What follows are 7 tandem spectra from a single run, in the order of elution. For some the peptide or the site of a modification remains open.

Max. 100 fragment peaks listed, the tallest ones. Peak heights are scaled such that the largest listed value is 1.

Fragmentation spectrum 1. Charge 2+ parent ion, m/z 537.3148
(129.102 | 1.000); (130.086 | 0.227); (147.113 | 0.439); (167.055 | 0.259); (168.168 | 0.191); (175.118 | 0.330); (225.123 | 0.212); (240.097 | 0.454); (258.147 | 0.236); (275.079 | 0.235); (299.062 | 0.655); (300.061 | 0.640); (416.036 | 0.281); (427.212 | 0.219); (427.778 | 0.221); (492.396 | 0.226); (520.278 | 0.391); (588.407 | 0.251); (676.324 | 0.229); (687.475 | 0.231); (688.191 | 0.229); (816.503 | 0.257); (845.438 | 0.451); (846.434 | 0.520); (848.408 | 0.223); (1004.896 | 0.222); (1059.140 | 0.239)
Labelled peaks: no ion series assigned
Best match: unidentified

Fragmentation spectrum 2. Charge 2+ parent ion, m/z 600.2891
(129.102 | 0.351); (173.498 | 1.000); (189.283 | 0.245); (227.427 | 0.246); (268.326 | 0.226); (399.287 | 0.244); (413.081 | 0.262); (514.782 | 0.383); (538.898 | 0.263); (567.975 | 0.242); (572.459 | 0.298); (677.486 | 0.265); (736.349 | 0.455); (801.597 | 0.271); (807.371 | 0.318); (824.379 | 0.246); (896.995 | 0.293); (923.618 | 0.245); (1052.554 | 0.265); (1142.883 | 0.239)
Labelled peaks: no ion series assigned
Best match: no peptide assigned

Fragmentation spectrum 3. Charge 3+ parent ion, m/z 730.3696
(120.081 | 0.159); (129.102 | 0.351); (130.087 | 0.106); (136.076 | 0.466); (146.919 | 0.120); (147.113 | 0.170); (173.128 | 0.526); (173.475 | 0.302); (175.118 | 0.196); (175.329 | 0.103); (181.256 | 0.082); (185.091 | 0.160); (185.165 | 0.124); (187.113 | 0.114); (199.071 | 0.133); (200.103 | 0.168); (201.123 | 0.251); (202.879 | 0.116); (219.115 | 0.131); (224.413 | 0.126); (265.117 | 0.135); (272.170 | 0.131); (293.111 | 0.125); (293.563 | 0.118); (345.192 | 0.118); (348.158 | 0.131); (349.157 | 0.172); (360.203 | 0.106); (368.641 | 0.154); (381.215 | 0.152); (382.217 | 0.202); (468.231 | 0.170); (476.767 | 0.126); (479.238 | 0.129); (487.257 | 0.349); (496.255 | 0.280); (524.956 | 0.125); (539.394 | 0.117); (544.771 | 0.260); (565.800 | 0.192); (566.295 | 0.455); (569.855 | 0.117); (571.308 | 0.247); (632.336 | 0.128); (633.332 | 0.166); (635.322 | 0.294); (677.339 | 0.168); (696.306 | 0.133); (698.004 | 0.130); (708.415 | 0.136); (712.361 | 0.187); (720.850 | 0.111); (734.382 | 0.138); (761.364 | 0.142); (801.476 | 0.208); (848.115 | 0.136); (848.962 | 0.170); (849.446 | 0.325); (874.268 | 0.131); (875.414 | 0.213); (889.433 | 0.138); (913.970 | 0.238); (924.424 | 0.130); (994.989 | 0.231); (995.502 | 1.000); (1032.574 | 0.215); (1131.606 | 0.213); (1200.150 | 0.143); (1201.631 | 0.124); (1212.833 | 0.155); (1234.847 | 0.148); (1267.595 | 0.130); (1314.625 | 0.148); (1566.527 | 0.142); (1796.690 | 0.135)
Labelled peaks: 175.118 [y1], 496.255 [y4], 875.414 [y7], 994.989 [y16²⁺], 201.123 [b2], 487.257 [b8²⁺], 544.771 [b9²⁺], 1201.631 [b10], 479.238 [y4-NH3], 173.128 [a2], 382.217 [internal-QRP], 136.076 [Imm-Y]
Best match: SIYEVQRPDLISYEPHSR
Assignment confidence: long shot

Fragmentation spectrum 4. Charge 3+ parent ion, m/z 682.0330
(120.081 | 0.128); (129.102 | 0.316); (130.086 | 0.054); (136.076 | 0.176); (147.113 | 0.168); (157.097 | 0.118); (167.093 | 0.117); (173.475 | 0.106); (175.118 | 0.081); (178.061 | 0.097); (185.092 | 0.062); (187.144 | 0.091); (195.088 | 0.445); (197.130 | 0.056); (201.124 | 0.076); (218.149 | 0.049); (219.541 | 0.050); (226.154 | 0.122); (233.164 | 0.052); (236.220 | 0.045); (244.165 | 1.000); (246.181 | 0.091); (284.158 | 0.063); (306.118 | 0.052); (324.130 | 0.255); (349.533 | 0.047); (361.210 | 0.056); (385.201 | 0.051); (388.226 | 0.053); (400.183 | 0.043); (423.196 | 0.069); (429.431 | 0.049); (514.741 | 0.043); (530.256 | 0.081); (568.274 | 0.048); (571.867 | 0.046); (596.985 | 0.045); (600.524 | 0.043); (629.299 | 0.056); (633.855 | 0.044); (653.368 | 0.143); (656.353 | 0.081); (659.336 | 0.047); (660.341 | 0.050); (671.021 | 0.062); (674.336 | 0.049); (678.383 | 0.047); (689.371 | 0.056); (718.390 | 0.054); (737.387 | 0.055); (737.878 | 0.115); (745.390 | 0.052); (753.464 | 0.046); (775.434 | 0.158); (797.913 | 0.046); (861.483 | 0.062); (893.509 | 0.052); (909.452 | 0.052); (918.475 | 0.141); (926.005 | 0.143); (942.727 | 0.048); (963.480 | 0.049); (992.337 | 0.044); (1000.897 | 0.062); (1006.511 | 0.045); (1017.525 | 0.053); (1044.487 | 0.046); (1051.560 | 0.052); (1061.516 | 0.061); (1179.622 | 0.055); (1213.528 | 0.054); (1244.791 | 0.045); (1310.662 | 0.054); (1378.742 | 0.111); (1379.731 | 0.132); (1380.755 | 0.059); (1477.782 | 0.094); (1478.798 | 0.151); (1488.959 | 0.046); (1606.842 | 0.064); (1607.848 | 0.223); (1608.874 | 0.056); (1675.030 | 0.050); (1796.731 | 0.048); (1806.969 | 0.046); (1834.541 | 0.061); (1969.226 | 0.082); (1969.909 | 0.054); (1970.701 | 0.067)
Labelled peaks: 147.113 [y1], 244.165 [y2], 195.088 [b2], 324.130 [b3], 423.196 [b4], 129.102 [y1-H2O], 130.086 [y1-NH3], 226.154 [y2-H2O], 306.118 [b3-H2O], 718.390 [b7-H2O], 167.093 [a2], 136.076 [Imm-Y]
Best match: GHEVTVLRPSAYYVLDPK
Assignment confidence: very likely
Modified residues: none
Molecular formula: C94H146N24O27
Precursor mass error: -0.9 ppm
Cleavages seen: 5 of 17
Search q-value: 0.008

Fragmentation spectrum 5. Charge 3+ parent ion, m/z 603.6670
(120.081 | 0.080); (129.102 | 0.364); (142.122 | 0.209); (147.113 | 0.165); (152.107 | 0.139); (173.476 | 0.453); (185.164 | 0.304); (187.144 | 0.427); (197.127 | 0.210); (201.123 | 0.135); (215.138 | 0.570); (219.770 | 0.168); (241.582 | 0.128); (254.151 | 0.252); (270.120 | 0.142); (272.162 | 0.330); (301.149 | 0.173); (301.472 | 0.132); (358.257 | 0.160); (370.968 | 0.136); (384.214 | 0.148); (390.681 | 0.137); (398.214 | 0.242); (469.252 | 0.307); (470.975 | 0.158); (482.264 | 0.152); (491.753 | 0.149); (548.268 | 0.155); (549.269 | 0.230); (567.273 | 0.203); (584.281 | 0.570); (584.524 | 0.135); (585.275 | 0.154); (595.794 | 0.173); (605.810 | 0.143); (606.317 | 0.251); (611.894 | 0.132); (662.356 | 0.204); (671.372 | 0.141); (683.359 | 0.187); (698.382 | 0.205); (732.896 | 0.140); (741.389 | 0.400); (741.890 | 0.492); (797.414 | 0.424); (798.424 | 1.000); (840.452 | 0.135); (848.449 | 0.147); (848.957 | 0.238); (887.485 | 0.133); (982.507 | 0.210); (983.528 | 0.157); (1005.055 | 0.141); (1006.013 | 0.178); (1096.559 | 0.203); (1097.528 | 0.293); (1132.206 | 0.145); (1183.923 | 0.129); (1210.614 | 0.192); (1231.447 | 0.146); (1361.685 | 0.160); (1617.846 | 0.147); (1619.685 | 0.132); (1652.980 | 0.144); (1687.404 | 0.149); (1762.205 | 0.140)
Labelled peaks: no ion series assigned
Best match: no peptide assigned

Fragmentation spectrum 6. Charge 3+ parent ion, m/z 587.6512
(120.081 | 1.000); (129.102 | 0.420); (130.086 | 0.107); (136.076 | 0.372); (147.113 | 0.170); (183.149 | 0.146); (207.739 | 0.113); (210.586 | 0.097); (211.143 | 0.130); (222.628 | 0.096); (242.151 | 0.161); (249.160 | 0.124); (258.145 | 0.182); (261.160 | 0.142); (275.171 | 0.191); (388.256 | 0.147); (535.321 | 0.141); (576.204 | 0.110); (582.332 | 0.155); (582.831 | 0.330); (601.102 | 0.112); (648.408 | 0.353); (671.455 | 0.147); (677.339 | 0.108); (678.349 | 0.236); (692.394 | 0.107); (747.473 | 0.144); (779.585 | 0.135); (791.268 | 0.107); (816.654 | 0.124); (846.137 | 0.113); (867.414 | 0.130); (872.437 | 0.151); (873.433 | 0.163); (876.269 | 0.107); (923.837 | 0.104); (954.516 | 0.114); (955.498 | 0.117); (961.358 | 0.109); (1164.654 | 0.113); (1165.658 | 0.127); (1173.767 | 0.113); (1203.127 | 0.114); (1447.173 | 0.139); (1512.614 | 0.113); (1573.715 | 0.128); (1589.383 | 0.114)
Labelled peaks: 147.113 [y1], 275.171 [y2], 388.256 [y3], 535.321 [y4], 648.408 [y5], 747.473 [y6], 129.102 [y1-H2O], 130.086 [y1-NH3], 258.145 [y2-NH3], 678.349 [b11-H2O²⁺], 120.081 [Imm-F]
Best match: FKTFNDNFVLFLQK
Assignment confidence: near certain
Modified residues: none
Molecular formula: C86H125N19O21
Precursor mass error: +1.2 ppm
Cleavages seen: 6 of 13
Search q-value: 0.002
Protein match: Cytochrome P450 1A2 (Cyp1a2, P00186)
Protein's organism: Mus musculus

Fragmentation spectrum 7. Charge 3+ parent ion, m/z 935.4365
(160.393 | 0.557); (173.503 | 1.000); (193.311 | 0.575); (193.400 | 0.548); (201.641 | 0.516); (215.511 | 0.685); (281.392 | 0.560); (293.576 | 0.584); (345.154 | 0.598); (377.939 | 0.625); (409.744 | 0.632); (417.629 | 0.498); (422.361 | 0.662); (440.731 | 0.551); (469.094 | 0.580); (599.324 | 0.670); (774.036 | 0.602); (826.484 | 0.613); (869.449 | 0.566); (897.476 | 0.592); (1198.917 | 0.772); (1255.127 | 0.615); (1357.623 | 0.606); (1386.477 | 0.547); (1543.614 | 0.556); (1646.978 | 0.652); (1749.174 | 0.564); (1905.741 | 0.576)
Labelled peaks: no ion series assigned
Best match: no reliable match

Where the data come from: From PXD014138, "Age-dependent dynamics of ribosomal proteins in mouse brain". Sampled organism(s): Mus musculus. Conditions of this sample: strain: CD-1 IGS. Proteolysis was carried out with trypsin. The mass spectrometer used for acquisition was Orbitrap Fusion.